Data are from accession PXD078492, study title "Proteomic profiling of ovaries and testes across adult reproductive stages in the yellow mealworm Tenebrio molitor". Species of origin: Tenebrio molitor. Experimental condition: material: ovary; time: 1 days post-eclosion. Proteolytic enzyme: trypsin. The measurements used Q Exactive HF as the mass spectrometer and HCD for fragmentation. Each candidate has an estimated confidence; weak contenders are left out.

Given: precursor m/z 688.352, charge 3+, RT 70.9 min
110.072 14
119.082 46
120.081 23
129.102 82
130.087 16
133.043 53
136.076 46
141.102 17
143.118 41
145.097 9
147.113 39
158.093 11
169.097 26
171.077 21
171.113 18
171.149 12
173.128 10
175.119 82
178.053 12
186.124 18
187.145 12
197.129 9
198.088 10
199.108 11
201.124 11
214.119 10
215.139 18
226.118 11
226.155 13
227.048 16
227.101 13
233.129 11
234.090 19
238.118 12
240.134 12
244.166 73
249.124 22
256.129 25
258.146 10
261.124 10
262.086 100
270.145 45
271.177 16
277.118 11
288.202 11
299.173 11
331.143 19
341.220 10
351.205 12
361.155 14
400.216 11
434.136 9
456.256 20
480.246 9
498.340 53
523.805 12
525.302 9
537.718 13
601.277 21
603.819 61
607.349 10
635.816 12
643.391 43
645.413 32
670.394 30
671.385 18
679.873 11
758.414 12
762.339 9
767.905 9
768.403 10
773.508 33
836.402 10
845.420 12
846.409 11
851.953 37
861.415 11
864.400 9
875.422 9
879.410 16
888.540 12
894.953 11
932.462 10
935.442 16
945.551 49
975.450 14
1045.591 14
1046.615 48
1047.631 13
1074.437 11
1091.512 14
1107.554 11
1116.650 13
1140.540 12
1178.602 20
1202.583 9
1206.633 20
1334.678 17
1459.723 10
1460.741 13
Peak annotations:
- y1 +K, 147.113
- y2 +P, 244.166
- y9, 1107.554
- y10 +A, 1178.602
- y12 +GV, 1334.678
- y14²⁺ +SI, 767.905
- y16²⁺ +PA, 851.953
- b2 +TC(+57.02), 262.086
- b3 +V, 361.155
- y1-H2O, 129.102
- y1-NH3, 130.087
- y2-H2O, 226.155
- a2, 234.090
- imm. C(cam), 133.043
- imm. Y, 136.076
- y14²⁺ iso1, 768.403
Proposed peptide: TC(+57.02)VPASIGVAAQNC(+57.02)YKVPK - good, 90%
Modifications: carbamidomethylation on C2 and carbamidomethylation on C14
Molecular formula: C89H147N25O27S2
Monoisotopic mass: 2062.0340 Da
Explained intensity: 27%
Bonds covered: 8 of 18
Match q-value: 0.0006
Protein's organism: Tenebrio molitor
Neutral mass: 2062.034 Da
Stretches of unproven order: T1-C2, P4-A5, S6-I7, G8-V9, A11-V17
Further peaks fit a co-eluting peptide: GLC(+57.02)TGDKFPILR, 2+, precursor 688.87. Ions: b2 171.113, y1 175.119, y2 288.202, b3 331.143, y4 498.340, y5 645.413, y6 773.508, y8 945.551, y10 1206.633